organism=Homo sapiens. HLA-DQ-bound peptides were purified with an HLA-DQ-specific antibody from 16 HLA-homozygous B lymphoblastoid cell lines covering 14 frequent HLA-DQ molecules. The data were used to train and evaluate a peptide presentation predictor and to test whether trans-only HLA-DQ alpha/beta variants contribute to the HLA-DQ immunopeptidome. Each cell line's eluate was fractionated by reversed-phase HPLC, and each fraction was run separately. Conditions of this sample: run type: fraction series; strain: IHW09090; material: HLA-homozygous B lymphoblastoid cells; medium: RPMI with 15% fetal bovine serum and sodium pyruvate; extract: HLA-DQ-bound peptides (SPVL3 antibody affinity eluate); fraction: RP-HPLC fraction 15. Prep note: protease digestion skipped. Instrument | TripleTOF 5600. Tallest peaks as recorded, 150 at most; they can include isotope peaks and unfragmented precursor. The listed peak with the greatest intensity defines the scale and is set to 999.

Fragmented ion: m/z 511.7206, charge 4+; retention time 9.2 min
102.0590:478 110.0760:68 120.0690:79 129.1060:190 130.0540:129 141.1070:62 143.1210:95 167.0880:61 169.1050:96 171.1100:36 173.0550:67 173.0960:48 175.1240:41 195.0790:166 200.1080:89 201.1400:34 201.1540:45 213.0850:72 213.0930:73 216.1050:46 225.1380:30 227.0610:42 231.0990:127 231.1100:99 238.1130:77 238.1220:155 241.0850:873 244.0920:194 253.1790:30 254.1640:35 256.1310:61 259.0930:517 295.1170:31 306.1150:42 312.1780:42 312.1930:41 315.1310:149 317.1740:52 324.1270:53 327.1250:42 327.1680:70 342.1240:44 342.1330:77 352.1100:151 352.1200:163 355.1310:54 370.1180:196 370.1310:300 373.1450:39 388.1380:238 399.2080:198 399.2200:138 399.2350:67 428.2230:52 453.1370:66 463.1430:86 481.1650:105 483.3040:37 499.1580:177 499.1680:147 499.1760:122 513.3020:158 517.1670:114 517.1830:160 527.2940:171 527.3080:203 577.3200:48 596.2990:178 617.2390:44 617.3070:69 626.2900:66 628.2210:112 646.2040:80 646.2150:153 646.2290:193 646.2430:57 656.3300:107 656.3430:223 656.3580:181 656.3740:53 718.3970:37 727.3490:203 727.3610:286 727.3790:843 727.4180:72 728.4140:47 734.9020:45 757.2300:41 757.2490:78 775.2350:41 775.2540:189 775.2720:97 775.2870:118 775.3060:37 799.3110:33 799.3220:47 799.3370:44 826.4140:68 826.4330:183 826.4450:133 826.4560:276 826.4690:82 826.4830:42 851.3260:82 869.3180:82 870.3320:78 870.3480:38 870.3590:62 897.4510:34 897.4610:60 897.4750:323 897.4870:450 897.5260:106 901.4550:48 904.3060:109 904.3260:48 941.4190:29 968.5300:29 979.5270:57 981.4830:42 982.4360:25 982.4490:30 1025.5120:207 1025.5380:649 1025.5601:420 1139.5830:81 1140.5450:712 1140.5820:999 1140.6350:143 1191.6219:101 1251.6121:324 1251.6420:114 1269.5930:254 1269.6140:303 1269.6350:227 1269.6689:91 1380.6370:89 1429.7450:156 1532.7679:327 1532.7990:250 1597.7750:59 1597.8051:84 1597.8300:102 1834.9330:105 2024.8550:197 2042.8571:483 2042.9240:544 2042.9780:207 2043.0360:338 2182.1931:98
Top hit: EEEEEEEDGAAVAEKSHR, 0.99
Monoisotopic mass: 2042.8665 Da
Error: -6.4 ppm
Matched intensity: 40%
Bonds covered: 16 of 17
From protein: Golgi integral membrane protein 4 (GOLIM4, O00461)
Protein positions: 675-692
Protein's organism: Homo sapiens
Neutral mass: 2042.853 Da
Annotation: a1 102.0590; AV-CO internal 143.1210; AV internal 171.1100; DG internal 173.0550; y1 175.1240; y3(2+) 200.1080; a2 231.0990; b2-H2O 241.0850; DGA internal 244.0920; b2 259.0930; y2 312.1780; DGAA internal 315.1310; b3-H2O 370.1180; b3 388.1380; y3 399.2080; b4-H2O 499.1680; b4 517.1830; y4 527.3080; y12-H2O(2+) 626.2900; b5-H2O 628.2210; b5 646.2150; y5 656.3430; y6 727.3790; b6-H2O 757.2490; b6 775.2540; y7 826.4560; y8 897.4870; b7 904.3060; y9 968.5300; y10 1025.5380; y11 1140.5820; y12-H2O 1251.6121; y12 1269.6140; y13-H2O 1380.6370